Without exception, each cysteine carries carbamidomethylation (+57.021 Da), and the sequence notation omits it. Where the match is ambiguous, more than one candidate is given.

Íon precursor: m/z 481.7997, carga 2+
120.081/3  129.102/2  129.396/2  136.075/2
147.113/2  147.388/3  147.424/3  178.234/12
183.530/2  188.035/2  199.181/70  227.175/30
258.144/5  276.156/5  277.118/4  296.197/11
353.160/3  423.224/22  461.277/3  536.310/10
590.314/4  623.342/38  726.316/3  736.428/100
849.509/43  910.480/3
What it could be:
1. ILLSLFEK: 99%
PTMs: none
Error: +0.0 ppm
Share of listed intensity explained: 87%
Bonds covered: 7 of 7
Source protein: Tonsoku-like protein (LOC113503820, A0A7E5WMU5)
Location: 1202-1209
Measured neutral mass: 961.585 Da
Residues whose order the peaks leave open: none
Interpreted peaks:
120.081/3 [immonium F]  129.102/2 [y1-H2O]  129.396/2 [?]  136.075/2 [?]
147.113/2 [y1]  147.388/3 [?]  147.424/3 [?]  178.234/12 [?]
183.530/2 [?]  188.035/2 [?]  199.181/70 [a2]  227.175/30 [b2]
258.144/5 [y2-H2O]  276.156/5 [y2]  277.118/4 [int FE]  296.197/11 [?]
353.160/3 [?]  423.224/22 [y3]  461.277/3 [int LSLF]  536.310/10 [y4]
590.314/4 [?]  623.342/38 [y5]  726.316/3 [?]  736.428/100 [y6]
849.509/43 [y7]  910.480/3 [?]

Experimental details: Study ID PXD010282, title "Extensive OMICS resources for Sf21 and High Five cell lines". Species in the dataset: Spodoptera frugiperda and Trichoplusia ni. Conditions of this sample: strain: High Five; material: cells; extract: tryptic peptides, high pH reversed-phase prefractionated; method: MaxQuant Andromeda peak list, HCD FTMS. The digestion used trypsin. The software merged each recognised isotope cluster into one peak at charge 1.